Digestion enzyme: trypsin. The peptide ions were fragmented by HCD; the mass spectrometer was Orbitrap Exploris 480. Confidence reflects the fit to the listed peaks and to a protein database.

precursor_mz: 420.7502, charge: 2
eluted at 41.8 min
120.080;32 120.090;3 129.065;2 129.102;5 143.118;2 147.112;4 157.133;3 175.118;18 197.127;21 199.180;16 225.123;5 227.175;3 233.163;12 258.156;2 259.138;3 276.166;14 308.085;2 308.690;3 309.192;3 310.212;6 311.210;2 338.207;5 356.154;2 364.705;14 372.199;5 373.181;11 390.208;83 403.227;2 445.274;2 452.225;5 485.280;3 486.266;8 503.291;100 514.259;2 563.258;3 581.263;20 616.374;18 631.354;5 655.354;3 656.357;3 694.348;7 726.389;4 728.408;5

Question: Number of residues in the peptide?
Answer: 7 residues in total.

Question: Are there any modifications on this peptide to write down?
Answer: Affirmative: cyclisation to pyroglutamate on the N-terminus.

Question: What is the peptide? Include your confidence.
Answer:
* [-17.0265]-QLIINTR (confidence 99%)

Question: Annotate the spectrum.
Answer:
175.118 → y1
197.127 → a2
199.180 → int LI-CO
225.123 → b2
227.175 → int LI
258.156 → y2-H2O
259.138 → y2-NH3
276.166 → y2
308.690 → y5++
310.212 → a3
338.207 → b3
372.199 → y3-H2O
373.181 → y3-NH3
390.208 → y3
485.280 → y4-H2O
486.266 → y4-NH3
503.291 → y4
616.374 → y5

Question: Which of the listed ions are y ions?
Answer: y1, y2, y3, y4 and y5.